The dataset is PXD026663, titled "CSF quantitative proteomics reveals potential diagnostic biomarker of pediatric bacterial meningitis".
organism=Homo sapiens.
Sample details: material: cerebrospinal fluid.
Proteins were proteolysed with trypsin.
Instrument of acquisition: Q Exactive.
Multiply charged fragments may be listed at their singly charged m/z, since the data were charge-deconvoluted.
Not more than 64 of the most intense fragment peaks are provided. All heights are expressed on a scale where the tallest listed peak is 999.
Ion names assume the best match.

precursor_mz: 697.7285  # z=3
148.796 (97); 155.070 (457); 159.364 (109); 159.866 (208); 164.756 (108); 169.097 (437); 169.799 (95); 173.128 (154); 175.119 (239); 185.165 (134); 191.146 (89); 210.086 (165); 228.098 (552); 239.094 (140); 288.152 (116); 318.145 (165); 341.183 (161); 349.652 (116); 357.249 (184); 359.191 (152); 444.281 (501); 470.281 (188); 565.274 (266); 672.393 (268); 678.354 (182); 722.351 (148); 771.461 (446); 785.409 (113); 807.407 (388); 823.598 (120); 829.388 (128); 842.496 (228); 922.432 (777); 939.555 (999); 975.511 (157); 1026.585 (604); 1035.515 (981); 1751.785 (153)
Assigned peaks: 357.249: y3 | 444.281: y4 | 672.393: y6 | 771.461: y7 | 842.496: y8 | 939.555: y9 | 470.281: y9 2+ | 1026.585: y10 | 318.145: b3-H2O | 722.351: b7-H2O
First choice: ATYFGSIVLLSPAVIDSPLK
Chance of being right: 0.90
Also possible: none
Modifications: none
Molecular formula: C99H159N21O28
Calculated mass: 2090.1663 Da
Backbone bonds with an ion: 7 of 19
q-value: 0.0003
Taxon: Homo sapiens